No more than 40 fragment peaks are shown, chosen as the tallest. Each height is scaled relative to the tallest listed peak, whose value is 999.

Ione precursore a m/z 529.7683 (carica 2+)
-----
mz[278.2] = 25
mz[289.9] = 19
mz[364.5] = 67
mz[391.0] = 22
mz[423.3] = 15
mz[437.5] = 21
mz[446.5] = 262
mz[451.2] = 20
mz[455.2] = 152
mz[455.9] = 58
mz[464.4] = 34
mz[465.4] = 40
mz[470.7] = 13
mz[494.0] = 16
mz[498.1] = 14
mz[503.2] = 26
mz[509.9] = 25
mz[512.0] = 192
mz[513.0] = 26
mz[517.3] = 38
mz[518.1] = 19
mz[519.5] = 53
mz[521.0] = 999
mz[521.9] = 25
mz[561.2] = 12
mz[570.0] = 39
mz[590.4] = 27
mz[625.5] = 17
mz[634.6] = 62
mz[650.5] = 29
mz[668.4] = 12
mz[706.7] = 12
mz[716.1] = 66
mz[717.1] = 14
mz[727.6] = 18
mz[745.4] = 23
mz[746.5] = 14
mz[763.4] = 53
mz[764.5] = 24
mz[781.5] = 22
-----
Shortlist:
1) ESDHAKIKM, 99%
Mods: none
Formula: C44H75N13O15S
Precursor mass error: -0.5 ppm
Explained intensity: 65%
Bond coverage: 6 of 8
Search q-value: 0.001
Protein: UPF0223 protein YktA (yktA, Q45497)
Position in protein: 80-88
Species: Bacillus subtilis
Observed mass: 1057.522 Da
Ions assigned: {"y2": 278.2, "y6 2+": 364.5, "b8-H2O 2+": 446.5, "b4-H2O": 451.2, "b8 2+": 455.2, "y8 2+": 465.4, "y4": 519.5, "p-H2O 2+": 521.0, "y5": 590.4, "b7-H2O": 763.4, "b7": 781.5}

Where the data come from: The material is from Bacillus subtilis subsp. subtilis str. 168. Recorded for this sample: strain: 168 trp+; material: cells (intracellular proteins); extract: Arg-C digest; method: LTQ Orbitrap Elite, CID. Precursors were fragmented using CID. Low-resolution MS/MS; allow 0.5 m/z on fragment masses.